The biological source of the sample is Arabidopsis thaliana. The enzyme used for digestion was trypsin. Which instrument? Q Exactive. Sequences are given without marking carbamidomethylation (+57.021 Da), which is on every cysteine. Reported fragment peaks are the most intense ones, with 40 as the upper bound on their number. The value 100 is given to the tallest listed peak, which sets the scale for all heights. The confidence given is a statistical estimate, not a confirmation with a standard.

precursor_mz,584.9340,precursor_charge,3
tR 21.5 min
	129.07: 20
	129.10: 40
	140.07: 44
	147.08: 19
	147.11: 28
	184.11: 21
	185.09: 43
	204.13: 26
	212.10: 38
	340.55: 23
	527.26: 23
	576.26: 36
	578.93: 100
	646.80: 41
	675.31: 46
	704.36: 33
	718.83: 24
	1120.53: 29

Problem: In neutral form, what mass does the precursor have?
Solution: 1751.780 Da, calculated as (m/z − 1.00728) × 3.

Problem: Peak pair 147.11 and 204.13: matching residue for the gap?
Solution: The residue mass of glycine (G) is 57.02, which matches the gap of 57.02.

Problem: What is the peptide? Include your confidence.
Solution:
1) QTSSGATDSDVKENEGK - 99%

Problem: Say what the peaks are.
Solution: 129.07 [int(GA)], 129.10 [y1-H2O], 147.11 [y1], 204.13 [y2], 212.10 [b2-H2O], 576.26 [y5], 578.93 [precursor-H2O³⁺], 646.80 [y12²⁺], 675.31 [y13²⁺], 704.36 [y6], 718.83 [y14²⁺], 1120.53 [y10]

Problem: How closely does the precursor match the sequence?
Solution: -0.5 ppm, based on a calculated m/z of 584.9343.

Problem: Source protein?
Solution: Uncharacterized protein (C24_LOCUS18409, A0A5S9XU78), residues 190 to 206 (shared; other genes: 4).

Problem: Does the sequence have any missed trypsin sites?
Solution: The chain stayed uncut after K12, which makes 1.

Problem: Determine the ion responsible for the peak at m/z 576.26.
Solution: The peak at m/z 576.26 is the ion y5, which here means the last 5 residues (ENEGK), charge 1+.